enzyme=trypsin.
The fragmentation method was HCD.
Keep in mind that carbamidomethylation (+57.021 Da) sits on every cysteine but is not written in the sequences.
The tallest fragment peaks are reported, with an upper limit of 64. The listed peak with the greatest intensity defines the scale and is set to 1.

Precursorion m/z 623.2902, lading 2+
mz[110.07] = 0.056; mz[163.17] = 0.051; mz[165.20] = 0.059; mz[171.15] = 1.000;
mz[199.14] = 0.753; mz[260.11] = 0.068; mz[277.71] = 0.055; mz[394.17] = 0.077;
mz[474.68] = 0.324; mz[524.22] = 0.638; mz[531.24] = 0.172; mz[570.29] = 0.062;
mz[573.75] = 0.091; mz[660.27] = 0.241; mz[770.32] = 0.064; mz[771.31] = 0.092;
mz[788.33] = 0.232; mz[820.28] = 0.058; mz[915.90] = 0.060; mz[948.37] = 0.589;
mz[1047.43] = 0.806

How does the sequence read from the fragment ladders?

The precursor has m/z 623.2902 and charge 2+, which gives a neutral mass of 1244.566 Da.

y ladder, read from the C-terminal end, beginning with water plus a proton (19.018):
y 394.17: +375.15 = a gap (residues unknown)
y 531.24: +137.07 = H
y 660.27: +129.03 = E
y 788.33: +128.06 = Q
y 948.37: +160.04 = C(+57.02)
y 1047.43: +99.06 = V
The whole peptide (MH+) lies 198.14 above the last y ion, matching possibly V + V

Result: [198.14 Da]VCQEH[375.15 Da], incomplete where a mass is shown.

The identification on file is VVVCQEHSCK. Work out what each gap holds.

VV weighs 198.137, for the gap of 198.14.
SC(+57.02)K weighs 375.158, for the gap of 375.15.
Whole peptide: calculated 1244.564 Da, measured 1244.566.

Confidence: 99%
Fragment ions: imm(H) 110.07; a2 171.15; b2 199.14; internal-VC 260.11; y3 394.17; y7^2 474.68; y8^2 524.22; y4 531.24; y9^2 573.75; y5 660.27; y6-H2O 770.32; y6-NH3 771.31; y6 788.33; y7 948.37; y8 1047.43